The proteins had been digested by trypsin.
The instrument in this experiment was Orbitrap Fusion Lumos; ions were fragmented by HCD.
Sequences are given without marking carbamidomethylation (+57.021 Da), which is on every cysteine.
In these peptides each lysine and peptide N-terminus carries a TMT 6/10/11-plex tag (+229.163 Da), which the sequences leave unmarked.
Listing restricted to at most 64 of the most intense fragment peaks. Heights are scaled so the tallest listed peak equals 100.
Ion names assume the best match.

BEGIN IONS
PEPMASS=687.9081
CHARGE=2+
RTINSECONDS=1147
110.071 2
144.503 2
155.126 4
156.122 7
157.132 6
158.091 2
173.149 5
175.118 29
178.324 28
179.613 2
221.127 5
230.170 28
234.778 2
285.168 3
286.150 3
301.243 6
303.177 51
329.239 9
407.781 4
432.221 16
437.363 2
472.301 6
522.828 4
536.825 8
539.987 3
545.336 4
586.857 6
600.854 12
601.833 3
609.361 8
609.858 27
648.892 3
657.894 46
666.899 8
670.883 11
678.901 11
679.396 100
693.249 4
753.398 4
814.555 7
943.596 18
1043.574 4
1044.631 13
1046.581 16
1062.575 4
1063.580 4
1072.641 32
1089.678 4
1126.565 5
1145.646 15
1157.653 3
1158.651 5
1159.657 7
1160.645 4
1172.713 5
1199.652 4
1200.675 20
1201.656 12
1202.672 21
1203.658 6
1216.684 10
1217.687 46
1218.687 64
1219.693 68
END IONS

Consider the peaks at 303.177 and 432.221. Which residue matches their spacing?
Difference 129.044, in line with glutamate (E) (residue mass 129.043).

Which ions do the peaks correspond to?
175.118 y1 +R, 303.177 y2 +Q, 432.221 y3 +E, 1046.581 y6 +KQE, 329.239 b1 +V, 814.555 b3 +KQ, 943.596 b4 +E, 472.301 b4++, 1072.641 b5 +E, 536.825 b5++, 600.854 b6++ +Q, 158.091 y1-NH3, 285.168 y2-H2O, 286.150 y2-NH3, 301.243 a1, 678.901 prec-H2O++, 679.396 prec-NH3++, 230.170 whole tag

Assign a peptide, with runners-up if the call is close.
VKQEEQR
Probability: 90%
Competing matches: none

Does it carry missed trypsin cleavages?
1 found, after K2.

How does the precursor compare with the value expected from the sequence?
We calculate m/z 687.9089, so the error is -1.2 ppm.

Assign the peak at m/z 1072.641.
The signal at m/z 1072.641 is annotated b5: the first 5 residues (VKQEE), charge 1+.

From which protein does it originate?
Transforming acidic coiled-coil-containing protein 1 (TACC1, O75410), residues 723 to 729.